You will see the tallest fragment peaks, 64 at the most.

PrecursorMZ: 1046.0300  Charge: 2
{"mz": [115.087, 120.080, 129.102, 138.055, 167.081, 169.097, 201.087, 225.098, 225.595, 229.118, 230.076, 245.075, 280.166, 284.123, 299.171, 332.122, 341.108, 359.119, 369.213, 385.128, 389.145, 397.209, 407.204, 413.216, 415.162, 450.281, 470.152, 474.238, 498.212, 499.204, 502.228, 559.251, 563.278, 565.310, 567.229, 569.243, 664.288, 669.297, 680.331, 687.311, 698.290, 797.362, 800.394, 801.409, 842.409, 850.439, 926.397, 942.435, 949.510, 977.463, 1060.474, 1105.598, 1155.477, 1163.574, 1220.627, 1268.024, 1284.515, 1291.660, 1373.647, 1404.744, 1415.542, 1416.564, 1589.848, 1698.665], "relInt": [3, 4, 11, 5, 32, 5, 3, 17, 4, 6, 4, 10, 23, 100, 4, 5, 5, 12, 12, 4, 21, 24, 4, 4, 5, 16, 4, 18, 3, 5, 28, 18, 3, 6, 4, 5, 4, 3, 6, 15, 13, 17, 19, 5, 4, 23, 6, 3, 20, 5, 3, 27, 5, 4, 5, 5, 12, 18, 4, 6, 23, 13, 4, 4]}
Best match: [Gln->pyro-Glu]-QYGGLGQLADGVVGLDDFRK
Chance of being right: 99%
Competing matches: none
Molecular formula: C93H143N25O30
Calculated monoisotopic mass: 2090.0433 Da
Mass error: +1.0 ppm
Matched intensity: 38%
Bond coverage: 13 of 19
Source protein: Epithelial discoidin domain-containing receptor 1 (DDR1, Q08345)
Protein positions: 224-243
Taxon: Homo sapiens
Measured neutral mass: 2090.045 Da
Residues the ladder does not order: Q1-G3, G11-V12, G14-L15, F18-K20
Ion assignments: 120.080 -> Imm-F | 129.102 -> y1-H2O | 299.171 -> internal LGQ | 332.122 -> b3 | 389.145 -> b4 | 450.281 -> y3 | 474.238 -> a5 | 502.228 -> b5 | 559.251 -> b6 | 565.310 -> y4 | 669.297 -> b7-H2O | 680.331 -> y5 | 687.311 -> b7 | 800.394 -> b8 | 850.439 -> y7 | 949.510 -> y8 | 1105.598 -> y10 | 1220.627 -> y11 | 1291.660 -> y12 | 1404.744 -> y13

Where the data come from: Species of origin: Homo sapiens. Experimental condition: material: urine; clinical group: healthy; extract: protein fraction (ultrafiltration retentate, digested); fraction: fraction 6; method: LC-MS/MS, Q Exactive. Fragmentation type: HCD.